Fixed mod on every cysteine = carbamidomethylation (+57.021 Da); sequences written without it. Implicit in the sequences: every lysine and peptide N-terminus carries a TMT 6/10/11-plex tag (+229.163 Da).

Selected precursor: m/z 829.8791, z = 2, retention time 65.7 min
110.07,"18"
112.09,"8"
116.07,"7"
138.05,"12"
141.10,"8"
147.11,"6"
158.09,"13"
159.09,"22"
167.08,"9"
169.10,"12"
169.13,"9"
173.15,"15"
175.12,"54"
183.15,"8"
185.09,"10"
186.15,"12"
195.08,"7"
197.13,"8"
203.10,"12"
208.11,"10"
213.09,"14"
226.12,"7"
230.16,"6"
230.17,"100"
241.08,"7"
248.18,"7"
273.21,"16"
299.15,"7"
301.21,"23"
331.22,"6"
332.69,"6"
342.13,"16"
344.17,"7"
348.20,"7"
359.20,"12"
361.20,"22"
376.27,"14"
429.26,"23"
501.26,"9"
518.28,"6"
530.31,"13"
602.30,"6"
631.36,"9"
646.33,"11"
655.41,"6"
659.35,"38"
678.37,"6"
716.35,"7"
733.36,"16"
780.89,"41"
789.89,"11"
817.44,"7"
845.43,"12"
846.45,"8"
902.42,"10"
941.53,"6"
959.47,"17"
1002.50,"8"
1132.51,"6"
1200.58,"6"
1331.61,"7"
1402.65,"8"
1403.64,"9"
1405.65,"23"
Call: AQTEWNTGT(ph)WR
Certainty: 95%
Close rivals: none in contention
PTMs: phosphorylation on T9; Molecular formula: C67[13C]4H105N19[15N]O24P; Calculated monoisotopic mass: 1657.7453 Da; Precursor error: -1.0 ppm; Share of listed intensity explained: 56%; Backbone bonds with an ion: 8 of 10; Protein: Secretory carrier-associated membrane protein 4 (SCAMP4, Q969E2); Position in protein: 186-196; Measured neutral mass: 1657.744 Da; Order not shown by the fragments: T7-T9
Ion assignments: 175.12 [y_1+], 361.20 [y_2+], 301.21 [b_1+], 429.26 [b_2+], 530.31 [b_3+], 659.35 [b_4+], 845.43 [b_5+], 959.47 [b_6+], 158.09 [y_1-NH3+], 344.17 [y_2-NH3+], 501.26 [y_4-H3PO4+], 602.30 [y_5-H3PO4+], 342.13 [y_5-NH3++], 716.35 [y_6-H3PO4+], 902.42 [y_7-H3PO4+], 1132.51 [y_9-H3PO4+], 1200.58 [b_9-H3PO4+], 273.21 [a_1+], 631.36 [a_4+], 817.44 [a_5+], 780.89 [p-H3PO4++], 112.09 [immonium R-NH3], 159.09 [immonium W], 230.17 [cleaved tag]

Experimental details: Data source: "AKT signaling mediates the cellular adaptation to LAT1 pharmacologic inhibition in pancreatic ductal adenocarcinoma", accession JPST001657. The sample under study is from Homo sapiens. The digesting enzyme was trypsin. What were the spectra measured on? Q Exactive.